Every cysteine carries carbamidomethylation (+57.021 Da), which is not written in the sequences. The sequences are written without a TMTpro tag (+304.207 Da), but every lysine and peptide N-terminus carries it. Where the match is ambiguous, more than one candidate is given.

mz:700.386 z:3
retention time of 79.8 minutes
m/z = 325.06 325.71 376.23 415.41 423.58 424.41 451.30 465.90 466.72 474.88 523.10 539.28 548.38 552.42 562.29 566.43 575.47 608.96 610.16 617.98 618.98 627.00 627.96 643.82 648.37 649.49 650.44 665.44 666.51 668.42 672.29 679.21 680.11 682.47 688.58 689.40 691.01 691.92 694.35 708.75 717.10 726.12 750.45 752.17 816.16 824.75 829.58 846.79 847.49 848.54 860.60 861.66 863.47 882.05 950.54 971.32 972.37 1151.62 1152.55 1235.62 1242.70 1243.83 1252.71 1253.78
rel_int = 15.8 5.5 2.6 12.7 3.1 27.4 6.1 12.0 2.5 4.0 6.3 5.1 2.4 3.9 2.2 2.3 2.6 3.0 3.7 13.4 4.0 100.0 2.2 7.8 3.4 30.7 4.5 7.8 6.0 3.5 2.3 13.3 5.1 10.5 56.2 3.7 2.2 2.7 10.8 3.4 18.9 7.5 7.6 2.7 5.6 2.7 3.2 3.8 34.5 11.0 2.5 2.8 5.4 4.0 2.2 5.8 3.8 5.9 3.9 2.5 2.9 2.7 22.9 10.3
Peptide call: SVSSPTSSNTPTPTK
Certainty: 99%
PTMs: only the fixed ones
Molecular formula: C77[13C]14H153N19[15N]4O32
Bond coverage: 9 of 14
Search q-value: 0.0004
From protein: Cytospin-B (SPECC1, Q5M775)
Precursor neutral mass: 2098.136 Da
Order not fixed by the main ion series: S1-S4, P5-T6, S8-N9
Peaks accounted for: y5(2+) 424.41 | y1 451.30 | y2 552.42 | y8(2+) 575.47 | b10-H2O(2+) 617.98 | b10(2+) 627.00 | y3 649.49 | y3 iso1 650.44 | b4 665.44 | precursor-H2O(3+) 694.35 | b12-H2O(2+) 717.10 | y4 750.45 | y5-H2O 829.58 | y5 847.49 | y5 iso1 848.54 | b6 863.47 | b7 950.54 | b9 1151.62 | b9 iso1 1152.55 | b10-NH3 1235.62 | b10 1252.71 | b10 iso1 1253.78

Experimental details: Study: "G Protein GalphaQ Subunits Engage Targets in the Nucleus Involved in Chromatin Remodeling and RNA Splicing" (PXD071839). This one is from Homo sapiens. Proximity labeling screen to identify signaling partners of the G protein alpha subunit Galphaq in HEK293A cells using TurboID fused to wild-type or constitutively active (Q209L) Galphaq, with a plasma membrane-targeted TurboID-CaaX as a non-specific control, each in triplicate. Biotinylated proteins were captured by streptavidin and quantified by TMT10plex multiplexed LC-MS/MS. Sample details: strain: HEK293A; material: cells; extract: streptavidin pulldown of biotinylated proteins; multiplexed conditions: Galphaq(Q209L)-TurboID, Galphaq(wild type)-TurboID, TurboID-CaaX control. Enzyme used for proteolysis: trypsin. Note that the data were acquired on Orbitrap Fusion with CID fragmentation. The fragment scans are low resolution (about ±0.5 m/z).